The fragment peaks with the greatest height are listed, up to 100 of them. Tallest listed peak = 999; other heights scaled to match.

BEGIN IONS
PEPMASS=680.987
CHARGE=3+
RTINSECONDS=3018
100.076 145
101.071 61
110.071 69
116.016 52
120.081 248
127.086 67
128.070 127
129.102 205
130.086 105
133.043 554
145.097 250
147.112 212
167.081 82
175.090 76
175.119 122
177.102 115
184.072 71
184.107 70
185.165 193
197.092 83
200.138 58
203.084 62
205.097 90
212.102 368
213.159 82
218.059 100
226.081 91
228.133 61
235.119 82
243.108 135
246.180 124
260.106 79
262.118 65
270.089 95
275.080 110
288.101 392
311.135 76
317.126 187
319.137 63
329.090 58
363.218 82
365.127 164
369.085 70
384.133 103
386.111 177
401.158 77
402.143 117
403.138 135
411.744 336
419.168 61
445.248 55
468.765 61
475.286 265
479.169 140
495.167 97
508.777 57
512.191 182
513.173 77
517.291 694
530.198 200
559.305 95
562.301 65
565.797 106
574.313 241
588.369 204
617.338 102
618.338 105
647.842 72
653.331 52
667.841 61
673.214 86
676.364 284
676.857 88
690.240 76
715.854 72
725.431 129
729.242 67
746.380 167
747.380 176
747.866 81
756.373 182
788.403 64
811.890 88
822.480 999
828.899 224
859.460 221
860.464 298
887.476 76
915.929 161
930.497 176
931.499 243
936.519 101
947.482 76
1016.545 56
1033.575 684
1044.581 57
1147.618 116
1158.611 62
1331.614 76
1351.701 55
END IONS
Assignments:
147.112  y1+
246.180  y2+
475.286  y4+
588.369  y5+
725.431  y6+
363.218  y6++
822.480  y7+
411.744  y7++
936.519  y8+
468.765  y8++
1033.575  y9+
517.291  y9++
1147.618  y10+
574.313  y10++
647.842  y11++
1351.701  y12+
676.364  y12++
756.373  y13++
128.070  b1+
288.101  b2+
402.143  b3+
530.198  b4+
129.102  y1-H2O+
130.086  y1-NH3+
1016.545  y9-NH3+
508.777  y9-NH3++
565.797  y10-NH3++
667.841  y12-NH3++
747.866  y13-NH3++
811.890  y14-NH3++
270.089  b2-H2O+
384.133  b3-H2O+
512.191  b4-H2O+
513.173  b4-NH3+
729.242  b6-H2O+
100.076  a1+
260.106  a2+
177.102  int. GF-CO
184.107  int. NP-CO
200.138  int. QV-CO
205.097  int. GF
212.102  int. NP
218.059  int. C[Carbamidomethyl]G
228.133  int. QV
235.119  int. PH
243.108  int. NQ
262.118  int. FN
275.080  int. C[Carbamidomethyl]N
319.137  int. GFN
365.127  int. C[Carbamidomethyl]GF
403.138  int. C[Carbamidomethyl]NQ
479.169  int. C[Carbamidomethyl]GFN
559.305  int. PNPHL
101.071  Q immonium
110.071  H immonium
120.081  F immonium
133.043  C(cam) immonium
676.857  y12++ 13C
First choice: [Formyl]-VC[Carbamidomethyl]NQC[Carbamidomethyl]GFNPNPHLTQVK
Probability: 85%
Modifications: formylation on the N-terminus, carbamidomethylation on C2 and carbamidomethylation on C5
Theoretical neutral mass: 2039.9306 Da
Matched intensity: 68%
Cleavages seen: 15 of 16
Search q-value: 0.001
Order taken from the database: T14-Q15

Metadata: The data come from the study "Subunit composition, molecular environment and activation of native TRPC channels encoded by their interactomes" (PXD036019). The study's record names Mus musculus and Rattus norvegicus. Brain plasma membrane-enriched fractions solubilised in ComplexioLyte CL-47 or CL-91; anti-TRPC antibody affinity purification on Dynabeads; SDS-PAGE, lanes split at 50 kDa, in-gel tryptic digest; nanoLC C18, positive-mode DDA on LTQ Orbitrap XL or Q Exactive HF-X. Sample conditions: material: brain plasma membrane-enriched fraction; genotype: TRPC1 knockout; treatment: affinity purification with anti-TRPC1 antibodies (1A+1B); extract: solubilised in ComplexioLyte CL-91. Proteins were subjected to digestion with trypsin.